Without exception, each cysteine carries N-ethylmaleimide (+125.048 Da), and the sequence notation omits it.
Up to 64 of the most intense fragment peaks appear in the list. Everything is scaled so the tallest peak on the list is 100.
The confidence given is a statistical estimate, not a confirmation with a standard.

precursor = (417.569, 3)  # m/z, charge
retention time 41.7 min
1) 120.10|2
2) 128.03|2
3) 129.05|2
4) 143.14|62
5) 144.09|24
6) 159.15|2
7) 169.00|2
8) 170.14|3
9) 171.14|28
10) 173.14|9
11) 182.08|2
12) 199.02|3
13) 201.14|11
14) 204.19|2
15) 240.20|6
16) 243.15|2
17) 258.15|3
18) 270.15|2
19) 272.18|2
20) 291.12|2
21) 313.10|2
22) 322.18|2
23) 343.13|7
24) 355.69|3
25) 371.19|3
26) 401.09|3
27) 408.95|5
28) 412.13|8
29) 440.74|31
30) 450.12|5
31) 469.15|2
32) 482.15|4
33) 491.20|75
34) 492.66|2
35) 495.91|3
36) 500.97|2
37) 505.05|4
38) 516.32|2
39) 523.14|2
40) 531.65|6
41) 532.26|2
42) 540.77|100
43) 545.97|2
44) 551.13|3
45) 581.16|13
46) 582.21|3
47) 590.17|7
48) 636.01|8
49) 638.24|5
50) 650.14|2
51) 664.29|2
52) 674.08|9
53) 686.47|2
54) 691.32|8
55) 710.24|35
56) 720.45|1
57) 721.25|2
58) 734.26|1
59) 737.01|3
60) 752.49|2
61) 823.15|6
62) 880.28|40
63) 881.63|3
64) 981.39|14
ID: AVVTGIEMFRK - 99%
Modifications: none | Cleavages seen: 8 of 10 | Precursor neutral mass: 1249.685 Da | Residues the ladder does not order: F9-K11
Assignments: y9++ at 540.77, y8++ at 491.20, y7 at 880.28, y5 at 710.24, y7++ at 440.74, b2 at 171.14, y8 at 981.39, y4 at 581.16, y6++ at 412.13, a4 at 343.13, y10++ at 590.17, y9-H2O++ at 531.65, y3 at 450.12, y8-H2O++ at 482.15, y5++ at 355.69, y4 isotope at 582.21, b4 at 371.19, b8++ at 401.09, b6-H2O at 523.14

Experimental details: The peptides result from digestion with trypsin. Run on Orbitrap Fusion Lumos, fragmented with HCD. MS2 resolution: low (0.5 m/z tolerance).